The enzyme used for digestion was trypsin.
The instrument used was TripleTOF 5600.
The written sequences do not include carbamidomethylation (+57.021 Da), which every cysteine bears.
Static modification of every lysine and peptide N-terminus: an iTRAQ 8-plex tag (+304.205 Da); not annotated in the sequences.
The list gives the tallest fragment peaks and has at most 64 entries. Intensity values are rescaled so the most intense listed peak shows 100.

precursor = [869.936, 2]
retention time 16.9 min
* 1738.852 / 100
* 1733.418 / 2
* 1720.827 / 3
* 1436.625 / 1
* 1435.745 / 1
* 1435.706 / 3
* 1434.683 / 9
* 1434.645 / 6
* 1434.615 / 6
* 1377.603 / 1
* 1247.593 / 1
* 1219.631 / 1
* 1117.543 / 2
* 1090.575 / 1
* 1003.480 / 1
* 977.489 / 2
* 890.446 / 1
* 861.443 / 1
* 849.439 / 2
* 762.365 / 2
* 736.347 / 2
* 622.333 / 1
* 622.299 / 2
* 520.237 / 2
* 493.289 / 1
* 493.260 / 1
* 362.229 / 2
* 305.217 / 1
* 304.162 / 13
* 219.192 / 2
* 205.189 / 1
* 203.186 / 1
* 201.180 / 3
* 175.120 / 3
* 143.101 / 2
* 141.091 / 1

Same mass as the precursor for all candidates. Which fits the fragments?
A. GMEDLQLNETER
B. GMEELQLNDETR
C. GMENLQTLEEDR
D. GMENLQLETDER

D = GMENLQLETDER. The b and y ion matches total 5 for A, 5 for B, 7 for C and 12 for D.

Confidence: very strong
Fragment matches:
y(1)	175.120
y(2)	304.162
y(4)	520.237
y(6)	762.365
y(9)	1117.543
b(1)	362.229
b(4)	736.347
b(5)	849.439
b(6)	977.489
b(7)	1090.575
b(8)	1219.631
b(10)	1435.706
y(8)-H2O^2+	493.260
p	1738.852